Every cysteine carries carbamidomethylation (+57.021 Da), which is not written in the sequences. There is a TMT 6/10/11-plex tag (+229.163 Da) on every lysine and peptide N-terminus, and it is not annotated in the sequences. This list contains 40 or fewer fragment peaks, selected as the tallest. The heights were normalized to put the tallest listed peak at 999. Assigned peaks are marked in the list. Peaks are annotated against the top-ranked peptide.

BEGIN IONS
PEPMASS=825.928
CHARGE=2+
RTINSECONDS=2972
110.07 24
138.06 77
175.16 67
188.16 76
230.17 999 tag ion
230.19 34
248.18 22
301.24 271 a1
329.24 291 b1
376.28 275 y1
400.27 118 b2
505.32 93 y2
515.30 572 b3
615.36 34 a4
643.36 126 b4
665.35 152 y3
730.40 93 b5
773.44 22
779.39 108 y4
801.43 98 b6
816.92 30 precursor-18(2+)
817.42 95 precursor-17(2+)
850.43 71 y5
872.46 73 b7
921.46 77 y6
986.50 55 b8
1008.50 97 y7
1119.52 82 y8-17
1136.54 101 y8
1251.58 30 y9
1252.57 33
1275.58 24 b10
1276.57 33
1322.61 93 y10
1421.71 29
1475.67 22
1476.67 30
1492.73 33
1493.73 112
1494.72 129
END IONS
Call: VADQSAANCEK
Confidence: secure
Alternatives: none
Elemental formula: C62[13C]8H117N17[15N]2O24S; Matched intensity: 85%; Cleavages seen: 10 of 10; Species: Felis catus; Neutral mass: 1649.841 Da; Peptide ends: one end was not made by the enzyme; Order taken from the database: none

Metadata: The sample was obtained from Felis catus. Recorded for this sample: material: serum. The peptides come from proteins digested with trypsin. The experiment used Q Exactive as its mass spectrometer.